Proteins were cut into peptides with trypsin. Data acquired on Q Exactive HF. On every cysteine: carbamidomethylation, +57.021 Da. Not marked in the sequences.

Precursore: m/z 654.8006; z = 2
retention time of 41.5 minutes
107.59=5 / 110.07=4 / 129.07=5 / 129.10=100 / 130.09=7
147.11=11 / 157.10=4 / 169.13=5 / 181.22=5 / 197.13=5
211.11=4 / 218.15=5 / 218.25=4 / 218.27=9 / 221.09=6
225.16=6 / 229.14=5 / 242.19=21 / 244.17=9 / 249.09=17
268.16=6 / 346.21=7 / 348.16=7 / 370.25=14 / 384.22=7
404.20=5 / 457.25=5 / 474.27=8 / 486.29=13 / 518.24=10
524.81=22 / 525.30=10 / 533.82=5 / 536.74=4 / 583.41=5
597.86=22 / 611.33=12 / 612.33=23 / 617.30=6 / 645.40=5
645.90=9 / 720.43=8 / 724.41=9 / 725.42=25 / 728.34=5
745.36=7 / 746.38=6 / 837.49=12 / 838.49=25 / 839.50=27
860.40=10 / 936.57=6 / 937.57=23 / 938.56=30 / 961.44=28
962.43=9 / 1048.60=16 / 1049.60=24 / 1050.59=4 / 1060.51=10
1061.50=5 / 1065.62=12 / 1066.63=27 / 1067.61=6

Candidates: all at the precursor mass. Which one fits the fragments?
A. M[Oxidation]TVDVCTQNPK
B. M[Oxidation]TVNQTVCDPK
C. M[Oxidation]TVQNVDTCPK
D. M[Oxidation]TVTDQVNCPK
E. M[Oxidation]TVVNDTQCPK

It is D, M[Oxidation]TVTDQVNCPK. Count the b and y ions that match: 6 for A, 6 for B, 7 for C, 10 for D and 7 for E.

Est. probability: 0.99
Peak labels:
147.11	y1 +K
244.17	y2 +P
404.20	y3 +C
518.24	y4 +N
745.36	y6 +QV
860.40	y7 +D
961.44	y8 +T
1060.51	y9 +V
249.09	b2 +M[Oxidation]T
348.16	b3 +V
129.10	y1-H2O
130.09	y1-NH3
728.34	y6-NH3
221.09	a2
Another precursor seems to contribute: LKQVLLHQQAK [z=2] - y2 218.15, b2 242.19, y3 346.21, b3 370.25, y4 474.27, y5 611.33, y6 724.41, y7 837.49